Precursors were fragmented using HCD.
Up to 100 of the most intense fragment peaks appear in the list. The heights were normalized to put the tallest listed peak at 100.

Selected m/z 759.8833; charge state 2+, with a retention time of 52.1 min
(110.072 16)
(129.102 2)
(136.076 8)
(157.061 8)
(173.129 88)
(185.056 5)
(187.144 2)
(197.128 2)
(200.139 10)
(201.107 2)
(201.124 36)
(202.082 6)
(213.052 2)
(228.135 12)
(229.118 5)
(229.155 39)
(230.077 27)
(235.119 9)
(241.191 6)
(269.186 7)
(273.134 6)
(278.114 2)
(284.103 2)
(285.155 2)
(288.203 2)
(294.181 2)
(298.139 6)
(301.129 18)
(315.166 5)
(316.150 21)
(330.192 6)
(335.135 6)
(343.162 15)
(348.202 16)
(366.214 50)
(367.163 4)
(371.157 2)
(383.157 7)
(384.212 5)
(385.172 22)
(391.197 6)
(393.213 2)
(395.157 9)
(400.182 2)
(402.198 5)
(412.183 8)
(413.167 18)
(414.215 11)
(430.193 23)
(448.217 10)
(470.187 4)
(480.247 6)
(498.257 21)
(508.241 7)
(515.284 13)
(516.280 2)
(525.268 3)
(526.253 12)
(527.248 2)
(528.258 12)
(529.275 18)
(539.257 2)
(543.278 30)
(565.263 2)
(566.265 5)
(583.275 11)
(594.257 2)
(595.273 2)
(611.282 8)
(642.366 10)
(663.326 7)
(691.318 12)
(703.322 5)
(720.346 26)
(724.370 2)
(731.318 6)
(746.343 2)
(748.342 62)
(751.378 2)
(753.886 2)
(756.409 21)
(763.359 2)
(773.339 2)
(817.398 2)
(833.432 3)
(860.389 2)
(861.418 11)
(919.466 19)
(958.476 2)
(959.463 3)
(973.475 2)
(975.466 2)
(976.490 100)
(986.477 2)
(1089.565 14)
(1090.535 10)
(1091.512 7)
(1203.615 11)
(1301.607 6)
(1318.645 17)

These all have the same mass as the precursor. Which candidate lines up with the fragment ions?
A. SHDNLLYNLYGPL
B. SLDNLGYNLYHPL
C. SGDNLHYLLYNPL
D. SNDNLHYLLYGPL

Answer: B, SLDNLGYNLYHPL. Matched b and y ions by option: 1 for A, 15 for B, 1 for C and 2 for D.

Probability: 99%
Assignments: 110.072 -> Imm-H, 136.076 -> Imm-Y, 173.129 -> a2, 200.139 -> NL-CO internal, 201.124 -> b2, 202.082 -> DN-CO internal, 228.135 -> NL internal, 229.118 -> LD internal, 229.155 -> y2, 230.077 -> DN internal, 235.119 -> HP internal, 273.134 -> YH-CO internal, 278.114 -> YN internal, 285.155 -> NLG internal, 298.139 -> b3-H2O, 301.129 -> YH internal, 316.150 -> b3, 335.135 -> GYN internal, 343.162 -> LDN internal, 348.202 -> y3-H2O, 366.214 -> y3, 391.197 -> YNL internal, 400.182 -> DNLG internal, 402.198 -> a4, 412.183 -> b4-H2O, 413.167 -> b4-NH3, 414.215 -> LYH internal, 430.193 -> b4, 448.217 -> NLGY internal, 515.284 -> a5, 525.268 -> b5-H2O, 526.253 -> b5-NH3, 528.258 -> NLYH internal, 529.275 -> y4, 543.278 -> b5, 583.275 -> b6-NH3, 642.366 -> y5, 746.343 -> b7-NH3, 756.409 -> y6, 763.359 -> b7, 919.466 -> y7, 959.463 -> y8-NH3, 976.490 -> y8, 1089.565 -> y9, 1203.615 -> y10, 1301.607 -> y11-NH3, 1318.645 -> y11